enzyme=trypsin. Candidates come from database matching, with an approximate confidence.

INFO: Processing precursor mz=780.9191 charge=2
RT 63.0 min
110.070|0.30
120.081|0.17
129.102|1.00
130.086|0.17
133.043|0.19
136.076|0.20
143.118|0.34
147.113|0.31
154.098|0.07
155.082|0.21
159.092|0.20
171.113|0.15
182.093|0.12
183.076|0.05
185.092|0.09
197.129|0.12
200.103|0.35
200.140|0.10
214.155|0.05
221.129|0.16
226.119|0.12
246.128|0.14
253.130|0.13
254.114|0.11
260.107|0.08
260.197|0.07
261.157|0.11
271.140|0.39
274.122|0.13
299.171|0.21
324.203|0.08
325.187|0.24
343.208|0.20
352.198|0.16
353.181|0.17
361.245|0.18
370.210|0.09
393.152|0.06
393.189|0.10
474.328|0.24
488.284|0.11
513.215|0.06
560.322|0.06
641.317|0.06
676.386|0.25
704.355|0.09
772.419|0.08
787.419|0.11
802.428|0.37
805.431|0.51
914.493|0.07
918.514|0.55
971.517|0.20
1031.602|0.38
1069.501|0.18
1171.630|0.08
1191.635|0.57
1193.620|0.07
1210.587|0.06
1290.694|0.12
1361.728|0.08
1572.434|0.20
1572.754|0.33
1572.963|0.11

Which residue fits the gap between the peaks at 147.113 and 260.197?
The gap comes to 113.084. The residue that fits is leucine or isoleucine (L/I), residue mass 113.084.

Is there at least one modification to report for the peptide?
Yes, this peptide has carbamidomethylation on C5.

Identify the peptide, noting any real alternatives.
QAAVC(+57.02)LLESDLTLK 0.99

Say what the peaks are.
129.102 -> y1-18 | 130.086 -> y1-17 | 133.043 -> imm(C(cam)) | 147.113 -> y1 | 182.093 -> b2-18 | 183.076 -> b2-17 | 200.103 -> b2 | 246.128 -> int C(+57.02)L-28 | 253.130 -> b3-18 | 254.114 -> b3-17 | 260.107 -> int VC(+57.02) | 260.197 -> y2 | 271.140 -> b3 | 274.122 -> int C(+57.02)L | 352.198 -> b4-18 | 353.181 -> b4-17 | 361.245 -> y3 | 370.210 -> b4 | 474.328 -> y4 | 513.215 -> b5-17 | 676.386 -> y6 | 787.419 -> y7-18 | 805.431 -> y7 | 918.514 -> y8 | 1031.602 -> y9 | 1069.501 -> b10-18 | 1191.635 -> y10 | 1290.694 -> y11 | 1361.728 -> y12
Probably co-isolated: GIQISGSPFHFTVGPITDGVANK, 3+, precursor 781.41. Ions: 171.113 -> b2 | 261.157 -> y2 | 299.171 -> b3 | 488.284 -> y5 | 704.355 -> y7 | 914.493 -> y9 | 971.517 -> y10 | 1171.630 -> y12